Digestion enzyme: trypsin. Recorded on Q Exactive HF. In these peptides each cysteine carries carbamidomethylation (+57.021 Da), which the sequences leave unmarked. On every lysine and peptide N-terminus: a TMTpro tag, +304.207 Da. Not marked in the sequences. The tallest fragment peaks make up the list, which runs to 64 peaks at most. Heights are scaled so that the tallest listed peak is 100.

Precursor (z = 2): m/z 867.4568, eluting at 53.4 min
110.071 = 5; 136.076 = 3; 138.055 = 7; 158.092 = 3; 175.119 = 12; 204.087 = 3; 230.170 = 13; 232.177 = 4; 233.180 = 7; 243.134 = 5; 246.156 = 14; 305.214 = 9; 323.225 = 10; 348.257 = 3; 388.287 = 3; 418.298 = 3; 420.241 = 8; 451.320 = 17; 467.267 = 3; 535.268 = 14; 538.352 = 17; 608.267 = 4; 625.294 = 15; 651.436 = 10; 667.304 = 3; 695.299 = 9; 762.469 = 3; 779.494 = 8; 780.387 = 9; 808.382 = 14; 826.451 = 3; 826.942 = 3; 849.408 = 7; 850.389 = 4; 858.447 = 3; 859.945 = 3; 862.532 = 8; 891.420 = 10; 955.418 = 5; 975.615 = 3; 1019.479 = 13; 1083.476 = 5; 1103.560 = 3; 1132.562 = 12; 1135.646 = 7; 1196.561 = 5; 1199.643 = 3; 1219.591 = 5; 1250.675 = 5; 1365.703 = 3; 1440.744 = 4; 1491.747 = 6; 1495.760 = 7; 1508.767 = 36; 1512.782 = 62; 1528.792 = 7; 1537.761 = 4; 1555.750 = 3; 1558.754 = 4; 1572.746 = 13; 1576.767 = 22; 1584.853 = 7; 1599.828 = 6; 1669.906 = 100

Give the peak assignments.
y1 = 451.32, y2 = 538.35, y3 = 651.44, y4 = 779.49, y7 = 1199.64, b1 = 420.24, b2 = 535.27, b3 = 695.30, b4 = 808.38, b5 = 955.42, b6 = 1083.48, b7 = 1196.56, y4-NH3 = 762.47, y5-CH4SO = 862.53, y6-CH4SO = 975.62, y7-CH4SO = 1135.65, y8-CH4SO = 1250.68, b5-CH4SO = 891.42, b6-CH4SO = 1019.48, b7-CH4SO = 1132.56, b8-CH4SO = 1219.59, a3 = 667.30, a4 = 780.39, precursor-H2O²⁺ = 858.45, intact tag = 305.21

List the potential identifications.
DDCLM[Oxidation]QLSK (99%)

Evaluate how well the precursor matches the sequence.
Calculated m/z 867.4565 implies an error of +0.3 ppm.

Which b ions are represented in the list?
b1, b2, b3, b4, b5, b6 and b7.

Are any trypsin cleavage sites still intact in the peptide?
Missed cleavages: none.